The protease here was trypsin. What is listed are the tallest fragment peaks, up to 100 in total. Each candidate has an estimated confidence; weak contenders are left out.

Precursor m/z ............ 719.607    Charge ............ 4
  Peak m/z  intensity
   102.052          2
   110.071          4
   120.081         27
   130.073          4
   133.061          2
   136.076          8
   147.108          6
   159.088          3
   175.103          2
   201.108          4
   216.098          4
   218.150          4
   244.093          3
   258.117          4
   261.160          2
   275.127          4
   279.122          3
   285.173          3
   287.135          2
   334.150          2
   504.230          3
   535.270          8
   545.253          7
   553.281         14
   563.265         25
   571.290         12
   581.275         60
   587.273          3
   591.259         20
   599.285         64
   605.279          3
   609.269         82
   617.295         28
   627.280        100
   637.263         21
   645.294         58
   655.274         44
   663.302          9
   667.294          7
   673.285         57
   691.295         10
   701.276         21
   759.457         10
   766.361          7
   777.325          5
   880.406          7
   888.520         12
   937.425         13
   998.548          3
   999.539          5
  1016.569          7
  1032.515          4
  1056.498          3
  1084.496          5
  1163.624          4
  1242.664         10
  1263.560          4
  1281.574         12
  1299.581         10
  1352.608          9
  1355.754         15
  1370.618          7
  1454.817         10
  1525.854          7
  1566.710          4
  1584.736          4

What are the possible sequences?
1. HHQTYVNGFNTAVDQFQELSDLLAK [high]

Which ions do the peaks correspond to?
218.150 = y2 | 759.457 = y7 | 1016.569 = y9 | 1163.624 = y10 | 275.127 = b2 | 504.230 = b4 | 667.294 = b5 | 334.150 = b5 2+ | 766.361 = b6 | 880.406 = b7 | 937.425 = b8 | 1084.496 = b9 | 1299.581 = b11 | 1370.618 = b12 | 1584.736 = b14 | 663.302 = b17 3+ | 998.548 = y9-H2O | 999.539 = y9-NH3 | 591.259 = b10-NH3 2+ | 1281.574 = b11-H2O | 1352.608 = b12-H2O | 1566.710 = b14-H2O | 1056.498 = a9 | 287.135 = int NTA | 110.071 = H immonium | 120.081 = F immonium | 136.076 = Y immonium

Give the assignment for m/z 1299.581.
Peak m/z 1299.581 -> b11: the first 11 residues (HHQTYVNGFNT), charge 1+.

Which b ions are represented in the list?
b2, b4, b5, b6, b7, b8, b9, b11, b12, b14 and b17.

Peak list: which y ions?
y2, y7, y9 and y10.

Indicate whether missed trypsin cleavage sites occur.
The peptide contains none.